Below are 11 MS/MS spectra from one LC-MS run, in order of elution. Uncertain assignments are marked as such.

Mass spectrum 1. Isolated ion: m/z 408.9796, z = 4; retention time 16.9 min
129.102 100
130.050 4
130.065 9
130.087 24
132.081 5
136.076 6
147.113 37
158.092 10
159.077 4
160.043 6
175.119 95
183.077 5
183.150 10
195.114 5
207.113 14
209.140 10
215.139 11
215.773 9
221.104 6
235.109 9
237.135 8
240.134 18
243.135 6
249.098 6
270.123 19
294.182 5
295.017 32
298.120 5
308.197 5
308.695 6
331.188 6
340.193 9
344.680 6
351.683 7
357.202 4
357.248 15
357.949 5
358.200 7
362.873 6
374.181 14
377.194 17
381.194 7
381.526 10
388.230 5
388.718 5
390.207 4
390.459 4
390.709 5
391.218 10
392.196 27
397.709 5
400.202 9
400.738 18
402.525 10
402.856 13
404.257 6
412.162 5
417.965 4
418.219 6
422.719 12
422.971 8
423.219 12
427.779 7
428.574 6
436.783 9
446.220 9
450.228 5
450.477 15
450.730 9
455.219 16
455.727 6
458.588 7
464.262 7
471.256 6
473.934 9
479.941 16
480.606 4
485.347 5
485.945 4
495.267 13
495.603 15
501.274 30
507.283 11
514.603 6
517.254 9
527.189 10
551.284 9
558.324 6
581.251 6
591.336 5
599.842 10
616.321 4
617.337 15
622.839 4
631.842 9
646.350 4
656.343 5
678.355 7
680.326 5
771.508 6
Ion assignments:
147.113  y1+ +K
357.248  y3+ +PI
485.347  y4+ +K
771.508  y7+ +GTK
436.783  y8++ +T
558.324  y10++ +NE
631.842  y11++ +M(ox)
464.262  y12+++ +K
507.283  y13+++ +E
243.135  b2+ +IE
129.102  y1-H2O+
130.087  y1-NH3+
427.779  y8-H2O++
599.842  y11-CH4SO++
622.839  y11-H2O++
678.355  b12-H2O++
215.139  a2+
Match: IEKM(ox)NETGTKKPIK
Estimated confidence: 0.90
Mods: oxidation on M4 | Order not fixed by the main ion series: N5-E6, G8-K10, P12-I13

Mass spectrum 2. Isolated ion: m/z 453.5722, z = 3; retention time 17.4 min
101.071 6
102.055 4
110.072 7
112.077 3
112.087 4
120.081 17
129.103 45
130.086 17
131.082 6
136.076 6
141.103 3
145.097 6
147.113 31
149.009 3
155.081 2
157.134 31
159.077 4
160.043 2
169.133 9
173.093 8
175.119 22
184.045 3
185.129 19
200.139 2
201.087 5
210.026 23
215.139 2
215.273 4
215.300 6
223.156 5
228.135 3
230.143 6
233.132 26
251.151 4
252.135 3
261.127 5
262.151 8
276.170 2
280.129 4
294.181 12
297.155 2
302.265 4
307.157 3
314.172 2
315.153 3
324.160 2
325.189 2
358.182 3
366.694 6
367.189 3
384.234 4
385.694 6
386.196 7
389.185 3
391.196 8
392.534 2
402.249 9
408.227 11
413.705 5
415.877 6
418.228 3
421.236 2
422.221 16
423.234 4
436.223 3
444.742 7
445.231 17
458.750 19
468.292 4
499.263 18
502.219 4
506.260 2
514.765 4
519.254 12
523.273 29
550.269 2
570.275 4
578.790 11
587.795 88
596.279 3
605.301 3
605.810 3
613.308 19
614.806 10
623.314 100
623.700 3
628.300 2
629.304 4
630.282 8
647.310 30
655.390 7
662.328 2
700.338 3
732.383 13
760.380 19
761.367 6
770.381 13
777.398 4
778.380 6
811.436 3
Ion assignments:
175.119  y1+ +R
230.143  y3++ +QR
423.234  y6++ +KEE
458.750  y7++ +A
523.273  y8++ +E
587.795  y9++ +E
623.314  y10++ +A
415.877  y10+++
185.129  b2+ +LA
314.172  b3+ +E
386.196  b7++
700.338  y5-NH3+
514.765  y8-NH3++
578.790  y9-H2O++
614.806  y10-NH3++
157.134  a2+
101.071  immonium Q
102.055  immonium E
112.087  immonium R-NH3
Match: LAEEAKEEQRR
Estimated confidence: 0.99
Mods: none | Order not fixed by the main ion series: K6-E7, Q9-R10

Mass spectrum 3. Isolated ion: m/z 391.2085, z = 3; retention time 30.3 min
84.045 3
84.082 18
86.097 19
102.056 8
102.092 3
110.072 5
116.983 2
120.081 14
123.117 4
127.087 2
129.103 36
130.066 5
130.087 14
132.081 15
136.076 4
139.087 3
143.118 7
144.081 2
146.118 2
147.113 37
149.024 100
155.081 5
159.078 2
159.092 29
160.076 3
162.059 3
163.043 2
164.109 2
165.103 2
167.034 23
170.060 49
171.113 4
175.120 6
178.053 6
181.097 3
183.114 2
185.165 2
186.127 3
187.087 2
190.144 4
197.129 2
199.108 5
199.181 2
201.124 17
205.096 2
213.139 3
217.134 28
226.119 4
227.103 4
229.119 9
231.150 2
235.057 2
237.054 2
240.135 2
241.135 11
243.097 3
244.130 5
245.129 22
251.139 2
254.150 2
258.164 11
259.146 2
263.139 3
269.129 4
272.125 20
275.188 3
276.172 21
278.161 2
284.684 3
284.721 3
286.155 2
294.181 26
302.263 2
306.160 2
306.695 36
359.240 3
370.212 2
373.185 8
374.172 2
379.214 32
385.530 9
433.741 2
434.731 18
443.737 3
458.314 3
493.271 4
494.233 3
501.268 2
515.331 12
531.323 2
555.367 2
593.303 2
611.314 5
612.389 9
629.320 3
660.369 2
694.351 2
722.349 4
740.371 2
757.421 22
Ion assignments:
147.113  y1+ +K
531.323  y4+ +RVE
660.369  y5+ +E
757.421  y6+ +P
379.214  y6++
443.737  y7++ +E
493.271  y8++ +V
286.155  b2+ +WV
129.103  y1-H2O+
130.087  y1-NH3+
370.212  y6-H2O++
434.731  y7-H2O++
258.164  a2+
385.530  prec-NH3+++
611.314  internal PERVE
84.045  immonium E-H2O
84.082  immonium K-NH3
102.056  immonium E
159.092  immonium W
Match: WVEPERVEK
Estimated confidence: 0.99
Mods: none | Order not fixed by the main ion series: R6-E8

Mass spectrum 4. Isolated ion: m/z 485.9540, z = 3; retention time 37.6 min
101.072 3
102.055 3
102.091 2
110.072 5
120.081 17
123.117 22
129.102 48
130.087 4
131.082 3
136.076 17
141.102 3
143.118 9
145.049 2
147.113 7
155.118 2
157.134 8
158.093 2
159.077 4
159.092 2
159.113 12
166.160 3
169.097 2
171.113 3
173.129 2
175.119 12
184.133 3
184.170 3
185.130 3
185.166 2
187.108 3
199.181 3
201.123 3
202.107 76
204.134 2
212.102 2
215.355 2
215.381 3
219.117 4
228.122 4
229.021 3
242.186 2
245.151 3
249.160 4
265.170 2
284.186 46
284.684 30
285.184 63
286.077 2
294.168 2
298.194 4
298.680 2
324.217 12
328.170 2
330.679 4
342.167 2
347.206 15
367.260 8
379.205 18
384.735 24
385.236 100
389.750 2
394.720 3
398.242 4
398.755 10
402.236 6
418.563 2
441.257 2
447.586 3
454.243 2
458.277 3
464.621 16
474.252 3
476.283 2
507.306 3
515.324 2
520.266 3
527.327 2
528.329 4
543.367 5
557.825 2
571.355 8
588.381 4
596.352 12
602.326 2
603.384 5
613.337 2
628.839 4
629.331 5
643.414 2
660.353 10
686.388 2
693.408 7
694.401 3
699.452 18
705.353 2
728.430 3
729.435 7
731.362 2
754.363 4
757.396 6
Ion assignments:
175.119  y1+ +R
660.353  y5+
330.679  y5++
757.396  y6+ +P
379.205  y6++
458.277  b4+
571.355  b5+ +L
699.452  b6+ +K
398.755  b7++ +P
158.093  y1-NH3+
596.352  y5-CH4SO+
298.680  y5-CH4SO++
693.408  y6-CH4SO+
347.206  y6-CH4SO++
389.750  b7-H2O++
464.621  prec-CH4SO+++
728.430  prec++
101.072  immonium Q
Match: SRITLKPPQLM(ox)R
Estimated confidence: 0.90
Mods: oxidation on M11 | Order not fixed by the main ion series: S1-T4, P8-M11

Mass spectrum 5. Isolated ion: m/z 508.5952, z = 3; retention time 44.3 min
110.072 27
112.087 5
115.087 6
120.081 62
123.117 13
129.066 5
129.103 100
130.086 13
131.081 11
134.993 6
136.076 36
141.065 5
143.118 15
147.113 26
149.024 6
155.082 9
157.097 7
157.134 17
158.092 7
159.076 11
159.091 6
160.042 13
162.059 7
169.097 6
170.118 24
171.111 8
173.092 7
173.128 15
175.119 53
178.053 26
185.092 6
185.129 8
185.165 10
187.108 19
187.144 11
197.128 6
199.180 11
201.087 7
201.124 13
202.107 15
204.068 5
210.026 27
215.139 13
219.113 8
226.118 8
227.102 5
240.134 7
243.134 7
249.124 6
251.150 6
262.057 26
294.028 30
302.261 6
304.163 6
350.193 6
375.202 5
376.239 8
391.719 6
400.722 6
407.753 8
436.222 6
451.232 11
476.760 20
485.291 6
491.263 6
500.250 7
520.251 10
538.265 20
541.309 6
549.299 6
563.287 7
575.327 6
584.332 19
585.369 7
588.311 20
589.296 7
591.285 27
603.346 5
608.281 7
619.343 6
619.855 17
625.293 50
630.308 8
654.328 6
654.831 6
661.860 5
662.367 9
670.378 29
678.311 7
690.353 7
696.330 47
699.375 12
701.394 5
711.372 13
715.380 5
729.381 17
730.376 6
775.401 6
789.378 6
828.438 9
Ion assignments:
175.119  y1+ +R
304.163  y2+ +E
451.232  y3+ +F
226.118  y3++
538.265  y4+ +S
625.293  y5+ +S
696.330  y6+ +A
729.381  b7+
828.438  b8+ +V
158.092  y1-NH3+
520.251  y4-H2O+
678.311  y6-H2O+
711.372  b7-H2O+
112.087  immonium R-NH3
120.081  immonium F
Match: VKAEVDSVASSFER
Estimated confidence: 0.99
Mods: none | Order not fixed by the main ion series: V1-S7

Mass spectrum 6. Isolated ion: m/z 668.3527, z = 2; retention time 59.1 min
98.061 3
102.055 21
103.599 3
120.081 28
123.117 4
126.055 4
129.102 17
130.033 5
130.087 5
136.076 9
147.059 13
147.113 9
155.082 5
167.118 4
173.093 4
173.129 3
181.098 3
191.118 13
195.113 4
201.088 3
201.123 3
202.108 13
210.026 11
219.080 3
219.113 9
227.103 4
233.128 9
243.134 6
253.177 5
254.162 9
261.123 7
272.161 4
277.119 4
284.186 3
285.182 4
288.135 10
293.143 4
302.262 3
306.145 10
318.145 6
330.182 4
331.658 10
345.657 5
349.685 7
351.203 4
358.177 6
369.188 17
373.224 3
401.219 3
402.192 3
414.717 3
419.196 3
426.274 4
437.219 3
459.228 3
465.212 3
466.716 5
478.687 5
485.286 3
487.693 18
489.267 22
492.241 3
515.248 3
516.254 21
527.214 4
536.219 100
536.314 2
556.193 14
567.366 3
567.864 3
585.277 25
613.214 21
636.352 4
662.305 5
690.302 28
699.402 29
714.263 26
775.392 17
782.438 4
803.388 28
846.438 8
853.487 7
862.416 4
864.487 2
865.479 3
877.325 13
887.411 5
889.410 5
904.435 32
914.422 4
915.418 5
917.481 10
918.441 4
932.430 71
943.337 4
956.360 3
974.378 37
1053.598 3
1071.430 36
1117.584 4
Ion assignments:
147.113  y1+ +K
489.267  y5+
699.402  y7+ +PL
846.438  y8+ +M(ox)
917.481  y9+ +A
1117.584  y11+ +SL
219.113  b2+ +AF
306.145  b3+ +S
129.102  y1-H2O+
130.087  y1-NH3+
782.438  y8-CH4SO+
414.717  y8-H2O++
1053.598  y11-CH4SO+
288.135  b3-H2O+
401.219  b4-H2O+
191.118  a2+
636.352  prec-CH4SO++
120.081  immonium F
Match: AFSLAM(ox)PLPSGTK
Estimated confidence: 0.99
Mods: oxidation on M6 | Order not fixed by the main ion series: A1-F2, P7-L8, P9-T12

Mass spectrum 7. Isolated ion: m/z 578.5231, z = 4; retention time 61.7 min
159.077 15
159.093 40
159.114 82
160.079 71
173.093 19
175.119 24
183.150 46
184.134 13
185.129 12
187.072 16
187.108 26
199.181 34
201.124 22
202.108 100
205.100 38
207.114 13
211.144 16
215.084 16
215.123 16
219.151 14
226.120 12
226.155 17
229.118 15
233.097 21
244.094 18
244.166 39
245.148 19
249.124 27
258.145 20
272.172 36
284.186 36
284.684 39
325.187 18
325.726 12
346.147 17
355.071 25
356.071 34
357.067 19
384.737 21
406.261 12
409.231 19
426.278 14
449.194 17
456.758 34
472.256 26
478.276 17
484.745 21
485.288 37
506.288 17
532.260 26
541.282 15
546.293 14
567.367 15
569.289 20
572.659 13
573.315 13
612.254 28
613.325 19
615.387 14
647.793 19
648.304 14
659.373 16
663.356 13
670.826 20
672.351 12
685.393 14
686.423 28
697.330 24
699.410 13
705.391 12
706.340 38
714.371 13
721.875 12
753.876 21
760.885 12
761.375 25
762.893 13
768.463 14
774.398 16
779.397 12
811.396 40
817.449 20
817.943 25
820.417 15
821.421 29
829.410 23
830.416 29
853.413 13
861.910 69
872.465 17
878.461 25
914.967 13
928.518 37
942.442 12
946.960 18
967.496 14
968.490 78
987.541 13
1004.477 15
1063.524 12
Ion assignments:
942.442  y7+
647.793  y10++ +NHT
697.330  y11++ +V
753.876  y12++ +L
811.396  y13++ +D
861.910  y14++ +T
946.960  y16++ +GL
1004.477  y17++ +D
233.097  b2+ +MT
258.145  y2-H2O+
721.875  y12-CH4SO++
853.413  y14-NH3++
914.967  y16-CH4SO++
215.084  b2-H2O+
205.100  a2+
Match: MTADGLTDLVNHTTM(ox)FRDEK
Estimated confidence: 0.90
Mods: oxidation on M15 | Order not fixed by the main ion series: M1-T2, G5-L6, N11-T13, T14-K20

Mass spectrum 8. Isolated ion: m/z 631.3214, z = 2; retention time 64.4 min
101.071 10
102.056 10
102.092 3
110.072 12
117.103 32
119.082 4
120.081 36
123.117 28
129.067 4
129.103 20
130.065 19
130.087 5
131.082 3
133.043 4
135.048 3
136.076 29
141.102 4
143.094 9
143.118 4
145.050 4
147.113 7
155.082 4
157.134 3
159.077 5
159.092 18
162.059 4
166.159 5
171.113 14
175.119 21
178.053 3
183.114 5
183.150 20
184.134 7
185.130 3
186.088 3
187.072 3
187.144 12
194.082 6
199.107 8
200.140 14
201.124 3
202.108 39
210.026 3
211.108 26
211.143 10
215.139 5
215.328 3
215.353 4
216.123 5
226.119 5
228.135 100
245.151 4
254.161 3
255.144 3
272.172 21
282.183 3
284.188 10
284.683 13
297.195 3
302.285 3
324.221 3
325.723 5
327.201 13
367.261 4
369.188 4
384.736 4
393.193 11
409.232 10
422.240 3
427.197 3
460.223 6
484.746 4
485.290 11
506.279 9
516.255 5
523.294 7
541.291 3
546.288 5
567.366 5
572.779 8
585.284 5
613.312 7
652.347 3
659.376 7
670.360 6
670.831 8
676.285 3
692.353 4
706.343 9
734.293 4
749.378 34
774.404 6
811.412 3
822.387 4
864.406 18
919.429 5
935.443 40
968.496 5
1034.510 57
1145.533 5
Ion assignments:
175.119  y1+ +R
393.193  y3+ +SM
506.279  y4+ +I
692.353  y5+ +W
749.378  y6+ +G
864.406  y7+ +D
935.443  y8+ +A
1034.510  y9+ +V
228.135  b2+ +VQ
327.201  b3+ +V
1145.533  y10-NH3+
572.779  y10-H2O++
211.108  b2-NH3+
200.140  a2+
101.071  immonium Q
159.092  immonium W
Match: VQVADGWISMR
Estimated confidence: 0.99
Mods: none | Order not fixed by the main ion series: V1-Q2, S9-M10

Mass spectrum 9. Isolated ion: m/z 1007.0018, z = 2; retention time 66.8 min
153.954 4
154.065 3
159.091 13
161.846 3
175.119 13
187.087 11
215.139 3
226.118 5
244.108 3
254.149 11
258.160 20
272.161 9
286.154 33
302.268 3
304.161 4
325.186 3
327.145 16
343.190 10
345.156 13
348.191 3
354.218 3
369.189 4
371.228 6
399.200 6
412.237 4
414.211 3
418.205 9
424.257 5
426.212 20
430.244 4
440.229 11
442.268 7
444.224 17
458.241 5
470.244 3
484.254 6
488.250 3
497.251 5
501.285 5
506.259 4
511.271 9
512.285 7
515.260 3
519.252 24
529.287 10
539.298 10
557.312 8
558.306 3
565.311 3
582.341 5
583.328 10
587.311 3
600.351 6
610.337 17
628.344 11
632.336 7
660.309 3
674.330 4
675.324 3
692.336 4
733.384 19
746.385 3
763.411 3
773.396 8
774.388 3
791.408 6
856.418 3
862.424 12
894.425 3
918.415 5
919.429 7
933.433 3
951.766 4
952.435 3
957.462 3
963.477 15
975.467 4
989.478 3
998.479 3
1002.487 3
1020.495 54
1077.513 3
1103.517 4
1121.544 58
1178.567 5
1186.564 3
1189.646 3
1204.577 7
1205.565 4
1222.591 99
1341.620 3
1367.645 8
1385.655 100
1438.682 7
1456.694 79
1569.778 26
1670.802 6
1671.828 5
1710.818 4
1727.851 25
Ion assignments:
175.119  y1+ +R
304.161  y2+ +E
418.205  y3+ +N
519.252  y4+ +T
632.336  y5+ +I
733.384  y6+ +T
862.424  y7+ +E
963.477  y8+ +T
1020.495  y9+ +G
1121.544  y10+ +T
1222.591  y11+ +T
1385.655  y12+ +Y
1456.694  y13+ +A
1569.778  y14+ +L
1727.851  y16+ +GT
957.462  y17++ +W
286.154  b2+ +VW
444.224  b4+ +GT
557.312  b5+ +L
628.344  b6+ +A
791.408  b7+ +Y
1002.487  y9-H2O+
1204.577  y11-H2O+
1205.565  y11-NH3+
1367.645  y12-H2O+
1438.682  y13-H2O+
1710.818  y16-NH3+
426.212  b4-H2O+
539.298  b5-H2O+
610.337  b6-H2O+
773.396  b7-H2O+
258.160  a2+
600.351  a6+
763.411  a7+
998.479  prec-NH3++
215.139  internal TL
244.108  internal WG
254.149  internal GTL-H2O
272.161  internal GTL
327.145  internal WGT-H2O
345.156  internal WGT
348.191  internal LAY
458.241  internal WGTL
159.091  immonium W
Match: VWGTLAYTTGTETITNER
Estimated confidence: 0.99
Mods: none | Order not fixed by the main ion series: G3-T4

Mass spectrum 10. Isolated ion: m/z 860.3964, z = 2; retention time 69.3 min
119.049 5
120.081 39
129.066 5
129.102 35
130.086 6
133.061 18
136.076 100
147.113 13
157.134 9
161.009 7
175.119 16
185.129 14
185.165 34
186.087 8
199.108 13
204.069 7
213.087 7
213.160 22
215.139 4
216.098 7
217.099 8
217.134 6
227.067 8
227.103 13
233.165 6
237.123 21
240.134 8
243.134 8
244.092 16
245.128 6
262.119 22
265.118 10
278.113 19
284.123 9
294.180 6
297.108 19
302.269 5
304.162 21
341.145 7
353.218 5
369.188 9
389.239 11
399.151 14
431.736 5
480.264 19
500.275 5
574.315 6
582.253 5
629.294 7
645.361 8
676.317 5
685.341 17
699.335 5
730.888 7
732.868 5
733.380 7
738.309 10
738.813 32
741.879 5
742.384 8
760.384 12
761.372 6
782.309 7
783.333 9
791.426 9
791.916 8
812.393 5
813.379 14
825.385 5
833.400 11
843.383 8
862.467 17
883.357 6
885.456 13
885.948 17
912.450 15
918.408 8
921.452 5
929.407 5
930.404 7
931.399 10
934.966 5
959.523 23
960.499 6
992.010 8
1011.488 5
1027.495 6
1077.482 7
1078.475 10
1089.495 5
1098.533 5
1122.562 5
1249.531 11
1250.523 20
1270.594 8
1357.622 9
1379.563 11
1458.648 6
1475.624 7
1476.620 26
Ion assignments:
147.113  y1+ +K
294.180  y2+ +F
699.335  y5+ +FEE
813.379  y6+ +N
912.450  y7+ +V
1098.533  y9+ +SV
1270.594  y11+ +GD
1357.622  y12+ +S
262.119  b2+ +FN
129.102  y1-H2O+
130.086  y1-NH3+
120.081  immonium F
Match: FNTSGDSVVNFEEFK
Estimated confidence: 0.90
Mods: none | Order not fixed by the main ion series: F1-N2, G5-D6, S7-V8, F11-E13

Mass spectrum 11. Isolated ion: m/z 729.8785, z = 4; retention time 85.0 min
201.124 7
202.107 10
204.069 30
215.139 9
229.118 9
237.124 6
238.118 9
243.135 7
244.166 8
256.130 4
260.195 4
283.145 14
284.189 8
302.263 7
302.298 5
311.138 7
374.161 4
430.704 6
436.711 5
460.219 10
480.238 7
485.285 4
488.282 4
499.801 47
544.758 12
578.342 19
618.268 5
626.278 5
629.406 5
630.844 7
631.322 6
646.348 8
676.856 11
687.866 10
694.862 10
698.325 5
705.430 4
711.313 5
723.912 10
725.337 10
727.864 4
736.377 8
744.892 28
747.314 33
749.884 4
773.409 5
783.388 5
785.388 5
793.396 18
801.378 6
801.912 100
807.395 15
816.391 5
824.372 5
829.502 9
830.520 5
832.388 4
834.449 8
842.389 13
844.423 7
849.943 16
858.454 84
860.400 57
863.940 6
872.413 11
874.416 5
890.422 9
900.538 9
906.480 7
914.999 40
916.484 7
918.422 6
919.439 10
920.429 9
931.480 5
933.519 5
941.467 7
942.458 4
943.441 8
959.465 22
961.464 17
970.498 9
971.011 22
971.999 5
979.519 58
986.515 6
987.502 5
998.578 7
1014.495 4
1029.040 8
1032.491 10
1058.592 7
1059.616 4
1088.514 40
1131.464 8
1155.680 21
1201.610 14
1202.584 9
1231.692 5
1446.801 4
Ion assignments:
998.578  y8+
499.801  y8++
630.844  y10++ +FD
687.866  y11++ +N
744.892  y12++ +N
801.912  y13++ +N
858.454  y14++ +I
914.999  y15++ +I
979.519  y16++ +E
1029.040  y17++ +V
618.268  b6+
747.314  b7+ +E
374.161  b7++
860.400  b8+ +L
430.704  b8++
959.465  b9+ +V
480.238  b9++
1088.514  b10+ +E
544.758  b10++
1201.610  b11+ +I
736.377  y12-NH3++
793.396  y13-NH3++
849.943  y14-NH3++
906.480  y15-NH3++
970.498  y16-H2O++
971.011  y16-NH3++
256.130  b3-NH3+
842.389  b8-H2O+
941.467  b9-H2O+
201.124  internal VE-CO
215.139  internal EL-CO
229.118  internal VE
243.135  internal EL
Match: SGKTDEELVEIINNNFDLR(me)PGC(cam)LLR
Estimated confidence: 0.80
Runners-up: SGKTDEELVEIINNNFDLRPGC(cam)LLR(me) (confidence 0.05)
Too few site-determining ions to place the modification firmly.

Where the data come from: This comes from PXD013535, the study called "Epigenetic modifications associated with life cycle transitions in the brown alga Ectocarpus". The sample material stems from Ectocarpus siliculosus. Recorded for this sample: strain: Ec32; material: histones from isolated nuclei; extract: acid-extracted histones, SDS-PAGE gel band, protease digest. The digest was prepared with trypsin. Acquisition details: instrument Q Exactive HF-X, fragmentation HCD.